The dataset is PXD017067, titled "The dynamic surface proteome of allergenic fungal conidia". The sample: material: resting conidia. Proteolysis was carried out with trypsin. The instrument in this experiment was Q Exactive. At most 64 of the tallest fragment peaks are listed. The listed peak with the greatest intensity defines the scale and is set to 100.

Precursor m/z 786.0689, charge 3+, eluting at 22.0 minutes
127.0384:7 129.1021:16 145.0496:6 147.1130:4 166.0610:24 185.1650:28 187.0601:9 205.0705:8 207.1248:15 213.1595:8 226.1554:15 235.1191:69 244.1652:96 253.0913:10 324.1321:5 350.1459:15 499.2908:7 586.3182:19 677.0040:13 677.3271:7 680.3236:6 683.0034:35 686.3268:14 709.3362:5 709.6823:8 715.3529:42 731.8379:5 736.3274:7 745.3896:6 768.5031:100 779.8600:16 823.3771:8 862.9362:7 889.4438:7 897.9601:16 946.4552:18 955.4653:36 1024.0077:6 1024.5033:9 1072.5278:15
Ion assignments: y1-H2O 129.1021, y1 147.1130, a2 185.1650, b2 213.1595, y2-H2O 226.1554, y2 244.1652, internal HDA 324.1321, internal PHD 350.1459, y5 499.2908, y6 586.3182, y20 3+ 683.0034, y21 3+ 715.3529, y15-H2O 2+ 745.3896, y18-NH3 2+ 889.4438, y18 2+ 897.9601, y19-H2O 2+ 946.4552, y19 2+ 955.4653, y20 2+ 1024.0077, y20 2+ 13C 1024.5033, y21 2+ 1072.5278
Interpretation: LVPHDASETARPINGPDSPGTPK
ID confidence: good, 90%
Modified residues: none
Precursor error: +1.3 ppm
Intensity explained: 54%
Source protein: Dipeptidyl-peptidase 5 (AFUA_2G09030, P0C959)
Protein positions: 262-284
Observed mass: 2355.185 Da
Stretches of unproven order: L1-V2, A6-D17, P19-T21